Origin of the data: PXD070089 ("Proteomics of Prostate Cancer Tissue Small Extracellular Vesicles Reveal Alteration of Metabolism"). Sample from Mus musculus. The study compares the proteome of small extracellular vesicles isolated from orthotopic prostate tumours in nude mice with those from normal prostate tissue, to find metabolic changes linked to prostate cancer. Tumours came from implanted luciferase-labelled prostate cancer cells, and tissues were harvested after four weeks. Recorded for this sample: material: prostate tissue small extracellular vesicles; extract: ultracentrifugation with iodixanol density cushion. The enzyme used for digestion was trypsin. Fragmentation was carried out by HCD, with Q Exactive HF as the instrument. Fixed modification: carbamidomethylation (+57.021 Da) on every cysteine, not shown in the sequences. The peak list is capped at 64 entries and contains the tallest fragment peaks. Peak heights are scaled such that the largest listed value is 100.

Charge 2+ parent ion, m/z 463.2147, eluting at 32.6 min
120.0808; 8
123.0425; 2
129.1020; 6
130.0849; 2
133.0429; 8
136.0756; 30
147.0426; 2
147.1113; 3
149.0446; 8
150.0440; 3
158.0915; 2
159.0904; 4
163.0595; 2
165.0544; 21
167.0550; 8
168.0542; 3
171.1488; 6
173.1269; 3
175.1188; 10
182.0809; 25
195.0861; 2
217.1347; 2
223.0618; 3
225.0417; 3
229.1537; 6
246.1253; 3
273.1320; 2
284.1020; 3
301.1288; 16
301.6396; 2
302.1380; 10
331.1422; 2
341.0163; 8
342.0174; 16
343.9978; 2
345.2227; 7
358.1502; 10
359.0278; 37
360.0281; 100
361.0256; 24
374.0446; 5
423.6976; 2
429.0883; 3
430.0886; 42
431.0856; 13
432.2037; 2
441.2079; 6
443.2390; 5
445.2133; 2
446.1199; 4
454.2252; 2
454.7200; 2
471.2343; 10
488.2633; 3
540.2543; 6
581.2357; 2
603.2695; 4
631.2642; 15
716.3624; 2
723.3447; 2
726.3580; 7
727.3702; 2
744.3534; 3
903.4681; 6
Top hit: YHGICIY (0.95)
Modifications: only the fixed ones
Elemental formula: C43H60N10O11S
Share of listed intensity explained: 23%
Bond coverage: 5 of 6
Protein match: Serine protease inhibitor kazal-like protein, minor form (Spinkl, Q8CEK3)
Protein's organism: Mus musculus
Order not shown by the fragments: Y1-H2
Peak annotations: imm(Y) at 136.08, y1 at 182.08, b2 at 301.13, b5 at 631.26, b4 at 471.23, b3 at 358.15, imm(C(cam)) at 133.04, a4 at 443.24, a5 at 603.27, b6 at 744.35, a2 at 273.13